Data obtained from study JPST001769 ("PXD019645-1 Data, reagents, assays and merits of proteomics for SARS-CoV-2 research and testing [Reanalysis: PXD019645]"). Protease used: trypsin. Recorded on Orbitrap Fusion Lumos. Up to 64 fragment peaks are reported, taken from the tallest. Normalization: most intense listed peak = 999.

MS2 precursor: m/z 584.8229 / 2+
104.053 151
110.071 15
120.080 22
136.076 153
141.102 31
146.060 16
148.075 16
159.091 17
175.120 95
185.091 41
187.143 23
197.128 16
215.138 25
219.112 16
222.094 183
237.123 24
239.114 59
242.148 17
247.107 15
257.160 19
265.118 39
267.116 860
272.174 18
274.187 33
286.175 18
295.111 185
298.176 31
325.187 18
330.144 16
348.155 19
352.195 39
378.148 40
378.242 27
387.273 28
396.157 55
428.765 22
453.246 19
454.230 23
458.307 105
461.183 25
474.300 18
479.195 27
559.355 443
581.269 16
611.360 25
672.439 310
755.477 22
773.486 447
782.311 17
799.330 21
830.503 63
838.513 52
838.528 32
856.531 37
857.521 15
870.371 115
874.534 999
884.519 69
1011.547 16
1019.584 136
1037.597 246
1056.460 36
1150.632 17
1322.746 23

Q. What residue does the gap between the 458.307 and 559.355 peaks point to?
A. Difference 101.048, in line with threonine (T) (residue mass 101.048).

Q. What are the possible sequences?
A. MYTTLTALVR
Probability: 99%

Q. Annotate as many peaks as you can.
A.
104.053,M immonium
136.076,Y immonium
175.120,y(1)
187.143,int. TL-CO
197.128,int. TL-H2O
215.138,int. TL
237.123,int. YT-CO
247.107,int. YT-H2O
257.160,y(2)-NH3
265.118,int. YT
267.116,a(2)
274.187,y(2)
286.175,int. LTA
295.111,b(2)
378.148,b(3)-H2O
378.242,y(7)-H2O^2
387.273,y(3)
396.157,b(3)
428.765,y(8)-H2O^2
458.307,y(4)
479.195,b(4)-H2O
559.355,y(5)
672.439,y(6)
755.477,y(7)-H2O
773.486,y(7)
856.531,y(8)-H2O
874.534,y(8)
1019.584,y(9)-H2O
1037.597,y(9)

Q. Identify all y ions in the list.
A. y1, y2, y3, y4, y5, y6, y7, y8 and y9.